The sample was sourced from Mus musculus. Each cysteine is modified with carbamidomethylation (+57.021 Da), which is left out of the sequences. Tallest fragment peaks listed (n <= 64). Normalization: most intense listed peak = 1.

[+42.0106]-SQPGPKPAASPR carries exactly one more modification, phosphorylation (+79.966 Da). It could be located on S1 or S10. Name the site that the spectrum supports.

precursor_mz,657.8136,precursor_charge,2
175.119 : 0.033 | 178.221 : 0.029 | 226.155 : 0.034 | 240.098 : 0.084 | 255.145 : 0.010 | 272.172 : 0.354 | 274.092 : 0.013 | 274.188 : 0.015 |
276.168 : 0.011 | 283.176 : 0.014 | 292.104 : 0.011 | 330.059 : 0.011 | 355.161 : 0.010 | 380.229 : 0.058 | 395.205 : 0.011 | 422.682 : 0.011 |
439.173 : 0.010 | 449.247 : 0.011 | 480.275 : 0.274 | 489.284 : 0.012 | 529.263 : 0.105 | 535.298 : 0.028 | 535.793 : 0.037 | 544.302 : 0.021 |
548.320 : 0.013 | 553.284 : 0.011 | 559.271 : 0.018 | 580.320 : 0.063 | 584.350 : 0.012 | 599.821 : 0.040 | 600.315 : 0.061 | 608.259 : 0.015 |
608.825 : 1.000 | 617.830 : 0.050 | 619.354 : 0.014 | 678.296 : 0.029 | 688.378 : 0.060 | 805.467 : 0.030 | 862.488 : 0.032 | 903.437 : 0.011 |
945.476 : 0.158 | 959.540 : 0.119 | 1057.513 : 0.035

S10 is the modified position, so the peptide reads [+42.0106]-SQPGPKPAAS[+79.9663]PR. What is seen for y10^2 at 529.263, y6 at 678.296 and y10 at 1057.513 fits S10 and does not fit S1.

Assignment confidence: confident, 99%
Fragment assignments:
- y1, 175.119
- int(PK), 226.155
- b2-H2O, 240.098
- y2-NH3, 255.145
- y2, 272.172
- int(GPK), 283.176
- b3, 355.161
- int(PGPK), 380.229
- y3, 439.173
- y10-H3PO4^2, 480.275
- y10^2, 529.263
- y11-H3PO4^2, 544.302
- int(PGPKPA), 548.320
- y6-H3PO4, 580.320
- parent-H3PO4^2, 608.825
- y6, 678.296
- y8-H3PO4, 805.467
- y9-H3PO4, 862.488
- y8, 903.437
- b10-H3PO4, 945.476
- y10-H3PO4, 959.540
- y10, 1057.513